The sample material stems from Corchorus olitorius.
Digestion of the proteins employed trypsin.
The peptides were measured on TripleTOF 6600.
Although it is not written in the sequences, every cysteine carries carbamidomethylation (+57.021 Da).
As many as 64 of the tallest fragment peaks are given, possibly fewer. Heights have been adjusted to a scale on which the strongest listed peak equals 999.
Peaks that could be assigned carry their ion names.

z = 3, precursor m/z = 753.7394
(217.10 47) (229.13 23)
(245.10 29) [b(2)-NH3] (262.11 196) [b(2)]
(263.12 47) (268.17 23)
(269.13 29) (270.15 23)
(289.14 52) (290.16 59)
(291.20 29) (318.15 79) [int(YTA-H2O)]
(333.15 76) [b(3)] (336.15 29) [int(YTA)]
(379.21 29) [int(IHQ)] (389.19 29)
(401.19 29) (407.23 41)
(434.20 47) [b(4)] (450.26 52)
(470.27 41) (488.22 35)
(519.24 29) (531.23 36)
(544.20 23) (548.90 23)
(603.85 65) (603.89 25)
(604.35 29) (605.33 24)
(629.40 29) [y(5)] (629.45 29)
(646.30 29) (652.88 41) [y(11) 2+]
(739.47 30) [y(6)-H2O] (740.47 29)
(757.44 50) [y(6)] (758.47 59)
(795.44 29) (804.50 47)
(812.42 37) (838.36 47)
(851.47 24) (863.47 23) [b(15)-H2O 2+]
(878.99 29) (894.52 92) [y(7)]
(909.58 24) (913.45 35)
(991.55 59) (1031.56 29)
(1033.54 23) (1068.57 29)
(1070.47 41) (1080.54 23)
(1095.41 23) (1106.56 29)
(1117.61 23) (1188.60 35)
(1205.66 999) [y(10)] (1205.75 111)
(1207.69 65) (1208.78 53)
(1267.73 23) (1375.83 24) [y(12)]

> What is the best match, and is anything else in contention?
FNATWYTAVPTIHQIILDR, high, 99%

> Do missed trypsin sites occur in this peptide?
The peptide contains none.

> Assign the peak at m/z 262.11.
Peak at m/z 262.11, assigned b(2): the first 2 residues (FN), charge 1+.

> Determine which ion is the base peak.
Ion: y(10). m/z: 1205.66. Corresponds to the last 10 residues (PTIHQIILDR), charge 1+.

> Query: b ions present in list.
b2, b3 and b4.